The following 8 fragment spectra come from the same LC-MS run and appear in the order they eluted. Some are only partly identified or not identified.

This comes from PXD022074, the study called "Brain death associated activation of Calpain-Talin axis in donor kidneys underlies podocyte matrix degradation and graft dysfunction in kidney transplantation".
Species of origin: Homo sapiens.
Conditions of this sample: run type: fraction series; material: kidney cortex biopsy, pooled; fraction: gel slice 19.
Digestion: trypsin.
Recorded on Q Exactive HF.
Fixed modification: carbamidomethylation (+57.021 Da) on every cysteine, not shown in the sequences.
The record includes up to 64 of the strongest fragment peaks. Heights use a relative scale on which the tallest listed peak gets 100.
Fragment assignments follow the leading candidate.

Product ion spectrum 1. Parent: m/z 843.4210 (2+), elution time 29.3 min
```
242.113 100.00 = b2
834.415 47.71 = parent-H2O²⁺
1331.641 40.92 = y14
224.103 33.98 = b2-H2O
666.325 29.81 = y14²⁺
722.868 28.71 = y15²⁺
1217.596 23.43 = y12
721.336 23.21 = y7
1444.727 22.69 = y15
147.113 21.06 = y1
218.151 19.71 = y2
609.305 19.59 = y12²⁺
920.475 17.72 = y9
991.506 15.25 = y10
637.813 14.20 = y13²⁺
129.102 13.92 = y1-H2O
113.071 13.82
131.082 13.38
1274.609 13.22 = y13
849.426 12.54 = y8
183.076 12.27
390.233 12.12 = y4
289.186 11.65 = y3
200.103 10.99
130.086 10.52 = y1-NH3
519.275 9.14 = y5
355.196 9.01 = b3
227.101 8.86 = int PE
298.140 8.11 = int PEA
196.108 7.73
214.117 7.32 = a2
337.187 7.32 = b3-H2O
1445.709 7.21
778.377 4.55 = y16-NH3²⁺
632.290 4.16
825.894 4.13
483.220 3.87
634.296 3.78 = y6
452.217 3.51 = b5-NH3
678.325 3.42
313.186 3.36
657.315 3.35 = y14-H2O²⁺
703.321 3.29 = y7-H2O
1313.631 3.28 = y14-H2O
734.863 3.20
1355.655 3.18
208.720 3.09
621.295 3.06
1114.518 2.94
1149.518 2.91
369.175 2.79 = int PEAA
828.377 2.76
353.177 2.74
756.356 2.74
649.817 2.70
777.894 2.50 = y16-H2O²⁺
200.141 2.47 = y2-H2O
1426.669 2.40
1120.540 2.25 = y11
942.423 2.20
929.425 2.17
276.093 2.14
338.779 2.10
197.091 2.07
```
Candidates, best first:
* (+42.01)-AQLGGPEAAKSDETAAK (fairly high)
Formula: C70H116N20O28
Error: +0.4 ppm
Cleavages seen: 15 of 16
Residues whose order the peaks leave open: A1-Q2

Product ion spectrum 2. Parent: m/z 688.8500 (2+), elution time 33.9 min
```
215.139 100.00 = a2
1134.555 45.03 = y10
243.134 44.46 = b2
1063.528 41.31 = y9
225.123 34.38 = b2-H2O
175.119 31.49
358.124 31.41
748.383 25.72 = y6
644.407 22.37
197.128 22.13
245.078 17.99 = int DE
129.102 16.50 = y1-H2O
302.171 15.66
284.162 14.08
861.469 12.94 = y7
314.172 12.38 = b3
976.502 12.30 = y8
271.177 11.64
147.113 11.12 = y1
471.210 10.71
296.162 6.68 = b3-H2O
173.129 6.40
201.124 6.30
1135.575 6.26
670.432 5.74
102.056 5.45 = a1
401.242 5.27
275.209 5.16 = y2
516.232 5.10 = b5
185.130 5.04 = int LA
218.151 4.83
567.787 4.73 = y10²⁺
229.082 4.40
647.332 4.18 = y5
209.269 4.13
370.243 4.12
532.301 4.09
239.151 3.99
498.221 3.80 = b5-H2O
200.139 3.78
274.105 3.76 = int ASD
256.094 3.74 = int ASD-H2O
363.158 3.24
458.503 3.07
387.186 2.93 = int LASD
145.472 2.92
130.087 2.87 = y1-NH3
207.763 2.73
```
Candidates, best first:
* (+42.01)-SLASDITDEQKK (medium)

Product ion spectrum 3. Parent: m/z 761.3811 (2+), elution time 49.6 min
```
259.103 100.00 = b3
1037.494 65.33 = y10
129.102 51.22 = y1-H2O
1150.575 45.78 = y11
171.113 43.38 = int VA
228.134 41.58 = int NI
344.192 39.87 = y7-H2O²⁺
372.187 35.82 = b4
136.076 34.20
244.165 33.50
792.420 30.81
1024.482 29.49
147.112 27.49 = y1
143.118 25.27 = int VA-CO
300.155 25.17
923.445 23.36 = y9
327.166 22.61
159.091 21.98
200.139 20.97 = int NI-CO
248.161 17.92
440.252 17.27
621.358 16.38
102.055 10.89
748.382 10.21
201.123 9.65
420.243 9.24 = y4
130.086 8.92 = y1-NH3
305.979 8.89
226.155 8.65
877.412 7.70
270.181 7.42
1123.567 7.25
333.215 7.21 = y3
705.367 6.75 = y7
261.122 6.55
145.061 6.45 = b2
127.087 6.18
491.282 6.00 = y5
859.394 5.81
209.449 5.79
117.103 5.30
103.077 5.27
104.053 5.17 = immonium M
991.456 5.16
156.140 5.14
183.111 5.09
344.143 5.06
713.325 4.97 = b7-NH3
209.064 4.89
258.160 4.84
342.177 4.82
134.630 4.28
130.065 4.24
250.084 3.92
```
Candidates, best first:
* SGNIINMSS(+27.99)VASSVK (medium)
* SGNIINMS(+27.99)SVASSVK (very low)

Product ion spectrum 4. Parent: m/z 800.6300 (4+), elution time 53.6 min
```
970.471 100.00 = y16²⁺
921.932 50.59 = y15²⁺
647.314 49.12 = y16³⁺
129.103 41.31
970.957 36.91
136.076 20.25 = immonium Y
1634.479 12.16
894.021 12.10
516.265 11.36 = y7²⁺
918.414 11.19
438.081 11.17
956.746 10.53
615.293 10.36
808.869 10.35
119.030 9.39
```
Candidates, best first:
* ADCSN(+0.98)IDKILEPPEGQDEGVWKYEHLR (low)
* ADCSNIDKILEPPEGQDEGVWKYEHLR with an M+1 precursor (very low)

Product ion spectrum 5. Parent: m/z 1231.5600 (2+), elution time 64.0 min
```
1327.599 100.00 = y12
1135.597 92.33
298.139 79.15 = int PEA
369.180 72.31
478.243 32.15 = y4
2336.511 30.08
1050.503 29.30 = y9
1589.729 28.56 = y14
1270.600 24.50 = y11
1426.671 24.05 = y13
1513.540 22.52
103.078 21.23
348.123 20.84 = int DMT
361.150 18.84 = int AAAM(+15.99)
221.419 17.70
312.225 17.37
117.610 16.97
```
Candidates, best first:
* AVPEAAAM(+15.99)DYVGGYALCLDMTAR with an M+1 precursor (fairly high)
Formula: C105H165N27O35S3
Cleavages seen: 6 of 22
Residues whose order the peaks leave open: A1-D9, G13-Y14, A15-D19, M20-R23

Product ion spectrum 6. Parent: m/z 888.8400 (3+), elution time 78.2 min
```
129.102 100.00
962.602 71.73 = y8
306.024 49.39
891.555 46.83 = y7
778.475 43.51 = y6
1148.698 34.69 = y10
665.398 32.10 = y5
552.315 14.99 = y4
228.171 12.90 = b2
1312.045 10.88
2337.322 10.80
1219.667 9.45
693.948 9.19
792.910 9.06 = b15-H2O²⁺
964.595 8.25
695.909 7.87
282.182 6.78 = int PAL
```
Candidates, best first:
* KVPALKDGDFTLTESVAILLYLTR with an M+1 precursor (fairly high)
Formula: C123H203N29O36
Cleavages seen: 7 of 23
Residues whose order the peaks leave open: K1-V2, P3-E14, S15-V16, Y21-R24

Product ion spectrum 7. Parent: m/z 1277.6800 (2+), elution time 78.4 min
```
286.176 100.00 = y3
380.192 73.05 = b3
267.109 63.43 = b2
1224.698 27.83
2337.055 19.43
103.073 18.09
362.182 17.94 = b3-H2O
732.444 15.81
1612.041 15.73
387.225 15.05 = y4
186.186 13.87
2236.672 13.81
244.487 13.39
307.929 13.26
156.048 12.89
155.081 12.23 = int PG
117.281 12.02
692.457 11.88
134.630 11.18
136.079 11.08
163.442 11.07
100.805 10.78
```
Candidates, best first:
* EHILPSLAHLLPALDCLEGSTPGL with an M+1 precursor (low)

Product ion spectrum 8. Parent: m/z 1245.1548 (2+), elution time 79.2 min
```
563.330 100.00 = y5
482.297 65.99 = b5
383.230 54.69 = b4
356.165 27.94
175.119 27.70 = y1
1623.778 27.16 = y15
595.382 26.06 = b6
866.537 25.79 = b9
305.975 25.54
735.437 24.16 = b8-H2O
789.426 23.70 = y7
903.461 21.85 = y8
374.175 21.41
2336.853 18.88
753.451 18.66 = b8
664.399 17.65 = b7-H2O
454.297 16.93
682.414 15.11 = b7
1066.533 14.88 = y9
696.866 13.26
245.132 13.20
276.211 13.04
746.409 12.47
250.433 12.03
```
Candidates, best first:
* (+42.01)-ILGGVISAISEAAAQYNPEPPPPR (low)